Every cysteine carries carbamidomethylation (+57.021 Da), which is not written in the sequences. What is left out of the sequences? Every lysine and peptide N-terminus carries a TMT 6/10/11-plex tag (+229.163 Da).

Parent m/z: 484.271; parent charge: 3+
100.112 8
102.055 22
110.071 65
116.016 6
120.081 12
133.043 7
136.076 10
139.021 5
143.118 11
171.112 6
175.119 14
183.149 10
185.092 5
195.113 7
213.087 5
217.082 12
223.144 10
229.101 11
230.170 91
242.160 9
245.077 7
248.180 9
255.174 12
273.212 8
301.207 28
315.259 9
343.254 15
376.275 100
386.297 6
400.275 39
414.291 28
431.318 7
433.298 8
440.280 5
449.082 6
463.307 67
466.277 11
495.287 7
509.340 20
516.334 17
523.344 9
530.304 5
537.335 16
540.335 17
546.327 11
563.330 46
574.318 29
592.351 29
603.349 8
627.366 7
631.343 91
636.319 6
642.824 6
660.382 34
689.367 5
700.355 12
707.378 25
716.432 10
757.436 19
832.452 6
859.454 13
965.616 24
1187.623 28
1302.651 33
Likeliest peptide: ALCGLDESK (0.99)
Chemical formula: C56[13C]8H109N13[15N]2O20S
Calculated monoisotopic mass: 1449.7903 Da
Explained intensity: 46%
Bonds covered: 8 of 8
Protein match: Lon protease homolog, mitochondrial (LONP1, P36776)
Protein's organism: Homo sapiens
Order not fixed by the main ion series: none
Ion assignments: 102.055 imm E | 133.043 imm C(cam) | 230.170 intact tag | 273.212 a1 | 301.207 b1 | 376.275 y1 | 386.297 a2 | 414.291 b2 | 463.307 y2 | 546.327 a3 | 574.318 b3 | 592.351 y3 | 603.349 a4 | 631.343 b4 | 689.367 y4-H2O | 707.378 y4 | 859.454 b6

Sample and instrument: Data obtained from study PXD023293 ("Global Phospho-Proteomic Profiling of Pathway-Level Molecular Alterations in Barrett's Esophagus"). Derived from Homo sapiens. Pilot study mapping proteome and phosphoproteome changes in Barrett's esophagus lesions versus paired adjacent normal squamous tissue and biopsies from non-Barrett's patients. Two cohorts of ten biopsies each (discovery, deeply fractionated; validation, shallow) were TMT-multiplexed, with phosphopeptide enrichment. Experimental condition: material: esophageal biopsy; multiplexed: Barrett's esophagus, paired adjacent normal and non-Barrett's control biopsies. Digestion enzyme: trypsin. The measurements were made on Q Exactive HF-X. Where isotope peaks gave a fragment's charge, it was converted to its singly charged m/z.